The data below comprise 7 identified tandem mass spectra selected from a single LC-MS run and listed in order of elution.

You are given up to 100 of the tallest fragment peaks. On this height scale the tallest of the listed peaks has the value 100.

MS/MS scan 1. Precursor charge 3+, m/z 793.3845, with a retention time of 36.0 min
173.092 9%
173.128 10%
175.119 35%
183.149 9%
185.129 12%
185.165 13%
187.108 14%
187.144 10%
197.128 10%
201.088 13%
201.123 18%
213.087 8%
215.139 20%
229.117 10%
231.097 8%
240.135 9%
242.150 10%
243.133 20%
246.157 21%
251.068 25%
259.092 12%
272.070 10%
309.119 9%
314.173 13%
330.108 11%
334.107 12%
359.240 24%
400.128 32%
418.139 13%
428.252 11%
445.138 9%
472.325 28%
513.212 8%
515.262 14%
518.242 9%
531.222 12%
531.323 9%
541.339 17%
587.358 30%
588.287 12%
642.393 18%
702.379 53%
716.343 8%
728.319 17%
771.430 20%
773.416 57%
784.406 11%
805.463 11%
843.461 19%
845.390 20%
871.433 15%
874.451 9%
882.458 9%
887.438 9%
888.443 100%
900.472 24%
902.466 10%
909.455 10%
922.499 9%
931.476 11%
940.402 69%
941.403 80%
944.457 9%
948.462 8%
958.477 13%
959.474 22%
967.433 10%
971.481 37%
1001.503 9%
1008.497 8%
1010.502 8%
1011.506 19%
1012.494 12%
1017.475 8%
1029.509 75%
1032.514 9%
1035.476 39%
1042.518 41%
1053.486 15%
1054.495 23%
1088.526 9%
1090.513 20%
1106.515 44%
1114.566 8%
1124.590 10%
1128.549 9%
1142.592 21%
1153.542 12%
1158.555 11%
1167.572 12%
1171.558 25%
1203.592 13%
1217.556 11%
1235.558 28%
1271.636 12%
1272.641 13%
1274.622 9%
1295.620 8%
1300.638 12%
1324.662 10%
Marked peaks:
mz,ion
175.119,y1 +R
246.157,y2 +A
359.240,y3 +L
472.325,y4 +I
587.358,y5 +D
702.379,y6 +D
773.416,y7 +A
888.443,y8 +D
1035.476,y9 +M(+15.99)
518.242,y9²⁺
1106.515,y10 +A
1235.558,y11 +E
185.129,b2 +AL
428.252,b4 +KD
541.339,b5 +L
771.430,b7 +TE
900.472,b8 +E
1029.509,b9 +E
515.262,b9²⁺
1142.592,b10 +I
1271.636,b11 +E
971.481,y9-CH4SO
1017.475,y9-H2O
1042.518,y10-CH4SO
1171.558,y11-CH4SO
1217.556,y11-H2O
882.458,b8-H2O
1011.506,b9-H2O
1012.494,b9-NH3
1124.590,b10-H2O
1324.662,b12-H2O
173.092,int. EA-CO
187.144,int. LT-CO
197.128,int. LT-H2O
201.088,int. EA
201.123,int. DL-CO
213.087,int. TE-H2O
215.139,int. LT
229.117,int. DL
231.097,int. TE
243.133,int. EI
259.092,int. EE
314.173,int. IEA
334.107,int. AM(+15.99)D
1272.641,b11+i
Call: ALKDLTEEEIEAM(+15.99)DADDILAR via the M+1 peak 99%
Backbone bonds with an ion: 17 of 20 | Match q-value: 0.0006

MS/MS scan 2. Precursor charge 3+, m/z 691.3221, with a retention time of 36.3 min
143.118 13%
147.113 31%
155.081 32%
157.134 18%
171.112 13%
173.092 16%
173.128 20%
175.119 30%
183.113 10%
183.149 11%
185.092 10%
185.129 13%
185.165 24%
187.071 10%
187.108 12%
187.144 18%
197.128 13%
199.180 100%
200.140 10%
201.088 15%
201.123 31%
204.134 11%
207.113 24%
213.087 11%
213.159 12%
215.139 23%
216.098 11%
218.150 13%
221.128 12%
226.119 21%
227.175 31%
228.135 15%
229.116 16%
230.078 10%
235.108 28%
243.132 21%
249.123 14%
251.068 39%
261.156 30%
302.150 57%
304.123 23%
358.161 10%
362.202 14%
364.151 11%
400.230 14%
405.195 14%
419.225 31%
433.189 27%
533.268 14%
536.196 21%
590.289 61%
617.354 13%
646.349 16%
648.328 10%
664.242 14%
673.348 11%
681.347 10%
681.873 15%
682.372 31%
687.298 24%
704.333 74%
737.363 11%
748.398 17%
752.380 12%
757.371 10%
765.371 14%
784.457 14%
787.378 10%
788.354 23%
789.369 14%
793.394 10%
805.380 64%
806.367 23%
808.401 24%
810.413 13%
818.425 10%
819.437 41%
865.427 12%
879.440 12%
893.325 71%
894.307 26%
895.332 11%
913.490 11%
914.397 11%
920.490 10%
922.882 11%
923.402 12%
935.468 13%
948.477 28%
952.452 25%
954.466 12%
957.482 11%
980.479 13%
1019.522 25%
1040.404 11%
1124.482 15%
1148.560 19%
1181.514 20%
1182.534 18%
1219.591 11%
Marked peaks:
mz,ion
147.113,y1 +K
204.134,y2 +G
261.156,y3 +G
362.202,y4 +T
419.225,y5 +G
533.268,y6 +N
590.289,y7 +G
704.333,y8 +N
805.380,y9 +T
952.452,y10 +F
1181.514,y13 +GGD
922.882,y19²⁺
227.175,b2 +II
187.108,y2-NH3
173.092,y4-NH3²⁺
687.298,y8-NH3
787.378,y9-H2O
788.354,y9-NH3
199.180,a2
216.098,int. GTG
230.078,int. GGD
302.150,int. PGF
364.151,int. DFT
433.189,int. PGFM
536.196,int. PGFMC
Call: IIPGFMCQGGDFTNGNGTGGK via the M+1 peak 90%

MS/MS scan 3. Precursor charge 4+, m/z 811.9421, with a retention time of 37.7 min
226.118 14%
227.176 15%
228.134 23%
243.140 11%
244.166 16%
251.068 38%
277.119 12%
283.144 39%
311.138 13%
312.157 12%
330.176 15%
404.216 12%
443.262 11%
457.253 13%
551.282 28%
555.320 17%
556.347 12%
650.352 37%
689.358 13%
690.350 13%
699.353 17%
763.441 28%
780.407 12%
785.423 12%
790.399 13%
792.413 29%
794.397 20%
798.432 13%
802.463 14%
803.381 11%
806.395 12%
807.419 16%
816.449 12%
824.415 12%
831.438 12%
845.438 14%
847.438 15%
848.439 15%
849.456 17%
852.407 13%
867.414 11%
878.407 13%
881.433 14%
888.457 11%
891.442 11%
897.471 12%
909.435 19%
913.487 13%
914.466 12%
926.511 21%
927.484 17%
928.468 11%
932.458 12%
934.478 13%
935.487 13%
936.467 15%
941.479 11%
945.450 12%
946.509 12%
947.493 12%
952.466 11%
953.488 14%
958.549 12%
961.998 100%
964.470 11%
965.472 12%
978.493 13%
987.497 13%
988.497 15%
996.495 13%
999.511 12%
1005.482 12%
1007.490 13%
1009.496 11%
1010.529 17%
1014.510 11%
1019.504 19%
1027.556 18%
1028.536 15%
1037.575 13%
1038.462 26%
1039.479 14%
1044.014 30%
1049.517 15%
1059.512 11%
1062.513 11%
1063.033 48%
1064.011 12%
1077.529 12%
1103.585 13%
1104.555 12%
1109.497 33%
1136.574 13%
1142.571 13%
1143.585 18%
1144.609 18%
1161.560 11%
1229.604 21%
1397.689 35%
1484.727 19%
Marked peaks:
mz,ion
404.216,y4
551.282,y5 +F
650.352,y6 +V
763.441,y7 +I
926.511,y8 +Y
1027.556,y9 +T
1142.571,y10 +D
1229.604,y11 +S
1397.689,y13 +PA
699.353,y13²⁺
1484.727,y14 +S
888.457,y16²⁺ +YK
1044.014,y19²⁺ +PDV
330.176,b3 +SKN
443.262,b4 +I
556.347,b5 +L
816.449,b14²⁺
1010.529,y9-NH3
690.350,y13-H2O²⁺
807.419,prec-NH3⁴⁺
312.157,int. PDV
Call: SKNILFVINKPDVYKSPASDTYIVFGEAK via the M+1 peak 95%
Backbone bonds with an ion: 16 of 28 | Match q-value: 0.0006

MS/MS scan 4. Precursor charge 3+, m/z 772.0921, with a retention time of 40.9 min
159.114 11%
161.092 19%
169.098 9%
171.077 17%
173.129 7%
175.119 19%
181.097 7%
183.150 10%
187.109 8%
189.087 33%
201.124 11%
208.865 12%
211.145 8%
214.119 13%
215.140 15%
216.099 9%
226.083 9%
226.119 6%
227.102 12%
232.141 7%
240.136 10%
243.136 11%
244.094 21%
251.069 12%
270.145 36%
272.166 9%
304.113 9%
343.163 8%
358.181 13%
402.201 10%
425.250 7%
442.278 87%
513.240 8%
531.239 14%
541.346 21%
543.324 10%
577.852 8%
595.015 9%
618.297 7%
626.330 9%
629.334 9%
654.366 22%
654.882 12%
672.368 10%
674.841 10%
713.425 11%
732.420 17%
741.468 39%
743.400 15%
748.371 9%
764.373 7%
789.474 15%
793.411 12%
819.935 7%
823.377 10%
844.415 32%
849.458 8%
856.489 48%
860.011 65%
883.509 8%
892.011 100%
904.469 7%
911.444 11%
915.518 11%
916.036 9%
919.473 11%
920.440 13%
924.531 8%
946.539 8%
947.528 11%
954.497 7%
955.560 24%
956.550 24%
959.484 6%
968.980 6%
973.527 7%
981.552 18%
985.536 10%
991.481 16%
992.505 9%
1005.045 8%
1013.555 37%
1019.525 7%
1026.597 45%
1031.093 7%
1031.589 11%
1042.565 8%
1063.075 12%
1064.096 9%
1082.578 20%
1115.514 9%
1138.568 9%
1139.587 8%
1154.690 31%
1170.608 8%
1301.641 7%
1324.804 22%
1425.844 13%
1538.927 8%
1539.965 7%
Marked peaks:
mz,ion
175.119,y1 +R
232.141,y2 +G
442.278,y4 +PI
541.346,y5 +V
741.468,y7 +SL
856.489,y8 +D
955.560,y9 +V
1026.597,y10 +A
1154.690,y11 +K
577.852,y11²⁺
1324.804,y13 +GI
1425.844,y14 +T
713.425,y14²⁺
1538.927,y15 +L
892.011,y17²⁺ +PM(+15.99)
1013.555,y19²⁺ +NE
189.087,b2 +TS
402.201,b4 +VN
531.239,b5 +E
425.250,y4-NH3
860.011,y17-CH4SO²⁺
947.528,y18-H2O²⁺
981.552,y19-CH4SO²⁺
1005.045,y19-NH3²⁺
171.077,b2-H2O
270.145,b3-H2O
161.092,a2
159.114,int. SV-CO
169.098,int. SV-H2O
173.129,int. SL-CO
183.150,int. PI-CO
187.109,int. SV
201.124,int. SL
211.145,int. PI
214.119,int. VN
215.140,int. LT
216.099,int. NE-CO
226.083,int. NE-H2O
227.102,int. EP
244.094,int. NE
343.163,int. VNE
358.181,int. PM(+15.99)L
629.334,int. PM(+15.99)LTGI
Call: TSVNEPM(+15.99)LTGIKAVDSLVPIGR via the M+1 peak 90%; else TSVNEP(+15.99)MLTGIKAVDSLVPIGR via the M+1 peak 5%
Localization is not certain.
Backbone bonds with an ion: 16 of 21 | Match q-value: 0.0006 | From protein: ATP synthase subunit alpha (PMEA_00011103, A0AAU9VMV7)

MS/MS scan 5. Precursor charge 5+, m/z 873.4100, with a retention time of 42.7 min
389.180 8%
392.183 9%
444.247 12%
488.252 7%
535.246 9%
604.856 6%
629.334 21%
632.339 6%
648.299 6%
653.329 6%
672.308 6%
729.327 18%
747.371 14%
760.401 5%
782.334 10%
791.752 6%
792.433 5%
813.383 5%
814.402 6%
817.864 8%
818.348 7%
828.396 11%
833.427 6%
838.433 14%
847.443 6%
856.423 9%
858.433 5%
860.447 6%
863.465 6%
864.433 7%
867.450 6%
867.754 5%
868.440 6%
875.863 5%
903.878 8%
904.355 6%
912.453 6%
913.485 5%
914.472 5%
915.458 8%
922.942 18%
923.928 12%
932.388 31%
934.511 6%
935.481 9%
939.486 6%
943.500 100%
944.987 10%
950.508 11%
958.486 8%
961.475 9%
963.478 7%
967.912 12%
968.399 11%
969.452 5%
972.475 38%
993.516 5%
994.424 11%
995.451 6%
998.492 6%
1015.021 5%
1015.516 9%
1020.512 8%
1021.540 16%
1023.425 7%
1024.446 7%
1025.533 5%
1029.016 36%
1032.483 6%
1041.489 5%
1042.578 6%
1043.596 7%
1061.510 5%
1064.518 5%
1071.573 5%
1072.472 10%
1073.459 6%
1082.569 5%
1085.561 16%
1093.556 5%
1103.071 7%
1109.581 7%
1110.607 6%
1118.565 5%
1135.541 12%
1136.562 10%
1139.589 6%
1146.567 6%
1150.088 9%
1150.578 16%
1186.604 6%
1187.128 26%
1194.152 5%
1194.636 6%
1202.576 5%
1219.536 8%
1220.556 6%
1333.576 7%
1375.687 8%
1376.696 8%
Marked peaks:
mz,ion
535.246,y5
672.308,y6 +H
729.327,y7 +G
828.396,y8 +V
1072.472,y10 +ED
1219.536,y11 +F
1333.576,y12 +N
782.334,y14²⁺ +TE
817.864,y15²⁺ +A
903.878,y17²⁺ +GD
932.388,y18²⁺ +G
967.912,y19²⁺ +A
392.183,b3 +IYD
1109.581,b9
1375.687,b11 +EH
858.433,b15²⁺
922.942,b16²⁺ +E
972.475,b17²⁺ +V
1029.016,b18²⁺ +L
1085.561,b19²⁺ +L
1150.088,b20²⁺ +E
833.427,b22³⁺ +QA
1023.425,y20-NH3²⁺
863.465,b7-H2O
963.478,b17-H2O²⁺
1020.512,b18-NH3²⁺
1376.696,b11+i
Call: IYDITKFLDEHPGGEEVLLEQAGGDATENFEDVGHSSDAR via the M+2 peak 95%
Backbone bonds with an ion: 21 of 39 | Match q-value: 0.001

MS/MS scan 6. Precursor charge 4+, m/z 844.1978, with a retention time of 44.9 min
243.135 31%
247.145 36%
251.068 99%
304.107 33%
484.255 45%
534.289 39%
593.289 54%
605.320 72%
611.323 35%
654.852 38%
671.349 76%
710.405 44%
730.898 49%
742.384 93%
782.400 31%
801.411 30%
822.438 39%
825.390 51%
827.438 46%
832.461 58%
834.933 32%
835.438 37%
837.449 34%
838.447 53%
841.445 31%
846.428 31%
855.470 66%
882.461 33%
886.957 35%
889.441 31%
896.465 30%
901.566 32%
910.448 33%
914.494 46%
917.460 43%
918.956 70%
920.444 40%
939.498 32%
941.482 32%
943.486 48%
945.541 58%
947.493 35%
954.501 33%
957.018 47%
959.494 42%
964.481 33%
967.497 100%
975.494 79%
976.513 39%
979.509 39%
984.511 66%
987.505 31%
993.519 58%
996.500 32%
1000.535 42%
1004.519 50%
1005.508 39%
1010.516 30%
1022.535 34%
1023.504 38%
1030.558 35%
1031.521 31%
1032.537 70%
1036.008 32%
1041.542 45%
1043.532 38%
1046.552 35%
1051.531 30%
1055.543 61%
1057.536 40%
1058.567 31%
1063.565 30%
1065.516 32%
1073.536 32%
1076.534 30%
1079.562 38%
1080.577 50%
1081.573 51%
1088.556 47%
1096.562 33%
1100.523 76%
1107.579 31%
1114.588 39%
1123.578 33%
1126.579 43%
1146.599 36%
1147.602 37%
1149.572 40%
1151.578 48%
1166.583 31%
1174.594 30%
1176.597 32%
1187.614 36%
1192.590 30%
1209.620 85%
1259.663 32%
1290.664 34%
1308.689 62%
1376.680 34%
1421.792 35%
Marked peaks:
mz,ion
534.289,y5
671.349,y6 +H
742.384,y7 +A
855.470,y8 +I
984.511,y9 +E
1055.543,y10 +A
1126.579,y11 +A
1376.680,y13 +SY
918.956,y17²⁺
975.494,y18²⁺ +L
1081.573,y20²⁺ +VL
1004.519,y27³⁺
247.145,b2 +FV
611.323,b5 +IHN
710.405,b6 +V
838.447,b7 +Q
967.497,b8 +E
484.255,b8²⁺
1080.577,b9 +L
1209.620,b10 +E
605.320,b10²⁺
1308.689,b11 +V
654.852,b11²⁺
1421.792,b12 +L
841.445,b14²⁺ +LM(+15.99)
1041.542,b18²⁺
1046.552,b28³⁺
837.449,y8-H2O
801.411,y15-NH3²⁺
910.448,y17-NH3²⁺
943.486,y18-CH4SO²⁺
1023.504,y19-NH3²⁺
1063.565,b9-NH3
1192.590,b10-NH3
1290.664,b11-H2O
832.461,b14-H2O²⁺
1032.537,b18-H2O²⁺
1114.588,b19-NH3²⁺
827.438,prec-CH4SO⁴⁺
243.135,int. EL
Call: FVIHNVQELEVLLM(+15.99)ANKSYAAEIAHNVSSK via the M+3 peak 98%
Backbone bonds with an ion: 22 of 29 | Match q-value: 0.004

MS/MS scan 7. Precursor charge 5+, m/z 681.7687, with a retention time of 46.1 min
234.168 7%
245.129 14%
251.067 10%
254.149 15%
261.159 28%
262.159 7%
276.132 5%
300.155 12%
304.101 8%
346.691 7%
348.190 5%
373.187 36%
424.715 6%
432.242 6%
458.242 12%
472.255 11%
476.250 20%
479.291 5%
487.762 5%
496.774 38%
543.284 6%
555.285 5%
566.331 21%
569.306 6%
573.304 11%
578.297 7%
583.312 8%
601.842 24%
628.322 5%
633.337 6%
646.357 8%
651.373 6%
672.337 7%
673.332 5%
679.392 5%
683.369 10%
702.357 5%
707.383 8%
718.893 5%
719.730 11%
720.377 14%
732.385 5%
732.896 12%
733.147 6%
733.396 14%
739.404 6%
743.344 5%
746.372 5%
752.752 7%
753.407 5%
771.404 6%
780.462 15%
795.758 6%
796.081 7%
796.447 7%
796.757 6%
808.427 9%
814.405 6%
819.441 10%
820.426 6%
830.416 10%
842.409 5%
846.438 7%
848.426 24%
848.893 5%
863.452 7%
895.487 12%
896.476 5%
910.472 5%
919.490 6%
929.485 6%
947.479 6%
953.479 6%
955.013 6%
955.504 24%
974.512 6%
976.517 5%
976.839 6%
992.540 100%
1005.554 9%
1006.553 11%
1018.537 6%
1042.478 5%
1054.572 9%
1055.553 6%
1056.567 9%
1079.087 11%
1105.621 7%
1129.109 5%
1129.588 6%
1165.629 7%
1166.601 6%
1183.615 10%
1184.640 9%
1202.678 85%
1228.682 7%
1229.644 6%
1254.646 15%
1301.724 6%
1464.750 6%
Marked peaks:
mz,ion
479.291,y4
566.331,y5 +S
780.462,y7 +TI
895.487,y8 +D
992.540,y9 +P
496.774,y9²⁺
1105.621,y10 +L
1202.678,y11 +P
601.842,y11²⁺
1301.724,y12 +V
651.373,y12²⁺
955.013,y18²⁺
1005.554,y19²⁺ +T
1079.087,y20²⁺ +F
719.730,y20³⁺
752.752,y21³⁺ +V
795.758,y22³⁺ +E
1228.682,y23²⁺ +A
819.441,y23³⁺
976.517,y27³⁺
261.159,b2 +FL
348.190,b3 +S
476.250,b4 +Q
573.304,b5 +P
720.377,b6 +F
848.426,b7 +Q
1018.537,b9 +VA
1254.646,b23²⁺
974.512,y9-H2O
487.762,y9-H2O²⁺
1184.640,y22-NH3²⁺
458.242,b4-H2O
555.285,b5-H2O
702.357,b6-H2O
830.416,b7-H2O
929.485,b8-H2O
1129.588,b10-H2O
245.129,int. PF
276.132,int. FQ
300.155,int. VAE
373.187,int. QPF
472.255,int. PFQV
672.337,int. PFQVAE
Call: FLSQPFQVAEVFTGHDGKLVPLPDTISGFKK via the M+2 peak 99%
Backbone bonds with an ion: 20 of 30 | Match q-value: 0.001

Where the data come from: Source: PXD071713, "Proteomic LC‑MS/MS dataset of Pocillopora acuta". This one is from Pocillopora acuta. Recorded for this sample: material: whole larvae (pool of 10); time: planula larva. Digestion enzyme: trypsin. Spectra were recorded on Q Exactive HF using HCD fragmentation.